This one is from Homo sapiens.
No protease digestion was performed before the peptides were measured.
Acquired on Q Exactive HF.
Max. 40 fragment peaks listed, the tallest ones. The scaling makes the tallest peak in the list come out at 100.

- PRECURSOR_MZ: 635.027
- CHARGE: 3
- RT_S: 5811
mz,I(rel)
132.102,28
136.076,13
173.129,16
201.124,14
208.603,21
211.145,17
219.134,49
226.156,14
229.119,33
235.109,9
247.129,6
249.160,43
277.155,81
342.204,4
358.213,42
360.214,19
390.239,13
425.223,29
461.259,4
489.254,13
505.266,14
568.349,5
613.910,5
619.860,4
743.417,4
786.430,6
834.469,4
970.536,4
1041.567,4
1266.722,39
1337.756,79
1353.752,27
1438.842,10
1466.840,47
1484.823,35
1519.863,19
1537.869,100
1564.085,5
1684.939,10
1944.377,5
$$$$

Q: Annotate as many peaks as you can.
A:
  132.102 y1+
  173.129 a2+
  201.124 b2+
  219.134 y2+
  226.156 internal-PK
  235.109 internal-FS
  249.160 b5++
  461.259 y9++
  568.349 b6+
  834.469 b17-NH3++
  1353.752 b14+
  1438.842 a15+
  1466.840 b15+
  1519.863 b16-H2O+
  1537.869 b16+
  1684.939 b17+

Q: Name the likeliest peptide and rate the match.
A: LSPKAATLAERSAGLAFSL, high, 99%

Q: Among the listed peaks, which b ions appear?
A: b2, b5, b6, b14, b15, b16 and b17.